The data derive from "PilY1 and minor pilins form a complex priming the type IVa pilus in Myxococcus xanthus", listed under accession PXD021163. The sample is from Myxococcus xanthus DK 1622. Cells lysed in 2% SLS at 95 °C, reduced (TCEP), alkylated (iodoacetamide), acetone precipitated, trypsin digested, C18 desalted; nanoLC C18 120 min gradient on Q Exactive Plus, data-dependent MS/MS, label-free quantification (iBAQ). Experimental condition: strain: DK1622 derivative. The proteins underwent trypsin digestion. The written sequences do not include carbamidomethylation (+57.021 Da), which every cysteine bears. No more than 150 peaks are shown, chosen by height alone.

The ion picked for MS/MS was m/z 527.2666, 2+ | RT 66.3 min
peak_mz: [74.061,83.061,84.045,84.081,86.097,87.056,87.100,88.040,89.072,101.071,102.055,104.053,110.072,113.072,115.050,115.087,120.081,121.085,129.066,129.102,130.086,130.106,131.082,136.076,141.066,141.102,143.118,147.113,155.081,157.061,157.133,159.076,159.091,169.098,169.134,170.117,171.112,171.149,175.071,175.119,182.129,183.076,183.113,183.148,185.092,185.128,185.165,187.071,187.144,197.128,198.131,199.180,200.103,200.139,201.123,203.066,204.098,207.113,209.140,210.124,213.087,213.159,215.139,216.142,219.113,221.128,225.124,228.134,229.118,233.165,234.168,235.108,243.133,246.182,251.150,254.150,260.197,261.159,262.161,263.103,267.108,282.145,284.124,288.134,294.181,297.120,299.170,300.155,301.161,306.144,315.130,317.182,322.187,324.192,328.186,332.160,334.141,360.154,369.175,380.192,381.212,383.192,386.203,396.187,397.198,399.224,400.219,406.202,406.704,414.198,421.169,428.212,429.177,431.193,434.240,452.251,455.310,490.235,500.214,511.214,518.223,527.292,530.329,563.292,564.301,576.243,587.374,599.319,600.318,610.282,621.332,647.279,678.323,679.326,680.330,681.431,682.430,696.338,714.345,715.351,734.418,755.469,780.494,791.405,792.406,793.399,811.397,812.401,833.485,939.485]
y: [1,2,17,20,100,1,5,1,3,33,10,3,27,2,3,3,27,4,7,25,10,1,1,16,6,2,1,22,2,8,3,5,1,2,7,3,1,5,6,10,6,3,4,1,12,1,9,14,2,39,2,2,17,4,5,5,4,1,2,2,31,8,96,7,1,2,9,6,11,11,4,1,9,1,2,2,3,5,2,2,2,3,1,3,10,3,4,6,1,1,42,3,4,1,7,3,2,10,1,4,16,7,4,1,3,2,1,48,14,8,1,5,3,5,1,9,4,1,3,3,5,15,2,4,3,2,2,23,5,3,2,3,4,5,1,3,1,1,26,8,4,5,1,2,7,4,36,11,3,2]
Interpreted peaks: 147.11 is y1+, 294.18 is y2+, 381.21 is y3+, 452.25 is y4+, 599.32 is y5+, 714.35 is y6+, 811.40 is y7+, 406.20 is y7++, 243.13 is b2+, 129.10 is y1-H2O+, 130.09 is y1-NH3+, 434.24 is y4-H2O+, 696.34 is y6-H2O+, 397.20 is y7-H2O++, 225.12 is b2-H2O+, 102.06 is a1+, 215.14 is a2+, 131.08 is int(AS-CO), 141.07 is int(AS-H2O), 159.08 is int(AS), 185.09 is int(PD-CO), 207.11 is int(SF-CO), 213.09 is int(PD), 219.11 is int(FA), 235.11 is int(SF), 263.10 is int(DF), 288.13 is int(FAS-H2O), 306.14 is int(FAS), 334.14 is int(DFA), 360.15 is int(PDF), 421.17 is int(DFAS), 431.19 is int(PDFA), 518.22 is int(PDFAS), 84.05 is immonium E-H2O, 84.08 is immonium K-NH3, 86.10 is immonium L/I, 88.04 is immonium D, 120.08 is immonium F, 87.10 is immonium L/I M+1, 121.09 is immonium F M+1, 130.11 is y1-H2O+ M+1, 216.14 is a2+ M+1, 406.70 is y7++ M+1, 600.32 is y5+ M+1, 715.35 is y6+ M+1, 812.40 is y7+ M+1
Sequences that fit:
* ELPDFASFK | 99%
Mods: none; Chemical formula: C50H72N10O15; Calculated monoisotopic mass: 1052.5179 Da; Intensity explained: 55%; Backbone bonds with an ion: 7 of 8; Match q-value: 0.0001; Protein match: PrkA AAA domain-containing protein (MXAN_4046, Q1D548); Neutral mass: 1052.519 Da; Order not shown by the fragments: E1-L2